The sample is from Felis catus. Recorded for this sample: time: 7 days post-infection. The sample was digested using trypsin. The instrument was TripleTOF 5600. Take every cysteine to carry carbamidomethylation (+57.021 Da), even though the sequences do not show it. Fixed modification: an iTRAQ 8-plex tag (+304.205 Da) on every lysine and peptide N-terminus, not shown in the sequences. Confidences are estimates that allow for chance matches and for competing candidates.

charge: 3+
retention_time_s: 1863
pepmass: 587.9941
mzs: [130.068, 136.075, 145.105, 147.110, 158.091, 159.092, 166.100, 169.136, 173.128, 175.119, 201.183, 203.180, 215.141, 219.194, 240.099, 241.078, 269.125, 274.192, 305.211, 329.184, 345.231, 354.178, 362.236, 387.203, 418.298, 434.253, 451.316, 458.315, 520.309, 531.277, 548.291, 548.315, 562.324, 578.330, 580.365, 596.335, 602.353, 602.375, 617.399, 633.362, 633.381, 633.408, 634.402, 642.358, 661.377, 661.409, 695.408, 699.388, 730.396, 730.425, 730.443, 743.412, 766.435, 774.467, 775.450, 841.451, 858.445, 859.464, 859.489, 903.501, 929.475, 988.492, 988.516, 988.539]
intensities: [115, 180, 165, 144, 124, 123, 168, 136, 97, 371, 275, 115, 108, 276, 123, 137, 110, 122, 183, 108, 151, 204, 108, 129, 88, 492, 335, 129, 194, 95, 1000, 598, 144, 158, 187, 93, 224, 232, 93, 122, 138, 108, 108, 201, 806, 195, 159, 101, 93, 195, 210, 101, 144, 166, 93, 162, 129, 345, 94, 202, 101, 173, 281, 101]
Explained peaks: 175.12 y1, 274.19 y2, 345.23 y3, 458.32 y4, 602.35 y6, 730.43 y7, 859.46 y8, 988.52 y9, 434.25 b1, 548.29 b2, 661.38 b3, 774.47 b4, 903.50 b5, 158.09 y1-NH3, 841.45 y8-H2O, 531.28 b2-NH3, 520.31 a2, 633.38 a3, 329.18 internal-GSIA, 305.21 cleaved tag
First choice: ENLLEEQGSIAVR
Chance of being right: 0.99
Not ruled out: none found
Formula: C68[13C]7H128N21[15N]O26
Monoisotopic mass: 1760.9575 Da
Cleavages seen: 11 of 12
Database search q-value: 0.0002
Order not shown by the fragments: G8-S9